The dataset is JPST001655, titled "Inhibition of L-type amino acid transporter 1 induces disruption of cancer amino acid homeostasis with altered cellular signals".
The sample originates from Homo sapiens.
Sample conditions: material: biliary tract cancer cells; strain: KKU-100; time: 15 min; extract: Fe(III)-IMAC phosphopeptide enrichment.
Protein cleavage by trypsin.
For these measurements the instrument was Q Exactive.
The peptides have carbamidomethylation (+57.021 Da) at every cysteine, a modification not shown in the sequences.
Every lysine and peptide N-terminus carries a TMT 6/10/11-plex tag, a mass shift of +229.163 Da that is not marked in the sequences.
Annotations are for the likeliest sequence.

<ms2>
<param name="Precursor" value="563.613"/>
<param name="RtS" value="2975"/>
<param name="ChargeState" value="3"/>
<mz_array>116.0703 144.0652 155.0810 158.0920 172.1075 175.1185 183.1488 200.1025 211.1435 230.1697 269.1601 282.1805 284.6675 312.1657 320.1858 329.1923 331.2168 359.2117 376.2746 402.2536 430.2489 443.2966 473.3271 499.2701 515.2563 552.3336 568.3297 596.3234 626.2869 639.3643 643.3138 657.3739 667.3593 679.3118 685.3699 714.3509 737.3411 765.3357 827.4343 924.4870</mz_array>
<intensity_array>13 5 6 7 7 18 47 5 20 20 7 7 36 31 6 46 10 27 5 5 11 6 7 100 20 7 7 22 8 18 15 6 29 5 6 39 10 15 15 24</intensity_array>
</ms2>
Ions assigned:
175.1185 → y1+ +R
329.1923 → y3+ +PG
515.2563 → y5+ +GE
643.3138 → y6+ +Q
714.3509 → y7+ +A
827.4343 → y8+ +L
924.4870 → y9+ +P
359.2117 → b1+ +E
430.2489 → b2+ +A
765.3357 → b5+ +S[+79.9663]PA
158.0920 → y1-NH3+
312.1657 → y3-NH3+
626.2869 → y6-NH3+
499.2701 → b3-H3PO4+
596.3234 → b4-H3PO4+
667.3593 → b5-H3PO4+
331.2168 → a1+
402.2536 → a2+
737.3411 → a5+
155.0810 → internal-PG
172.1075 → internal-AQ-CO
183.1488 → internal-PL-CO
200.1025 → internal-AQ
211.1435 → internal-PL
282.1805 → internal-APL
230.1697 → tag ion
Best match: EAS[+79.9663]PAPLAQGEPGR (0.99)
Formula: C66[13C]4H115N19[15N]O26P
Calculated mass: 1687.8134 Da
Intensity explained: 81%
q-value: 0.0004
From protein: PHD and RING finger domain-containing protein 1 (PHRF1, Q9P1Y6)
Residues: 1200-1213
Protein's organism: Homo sapiens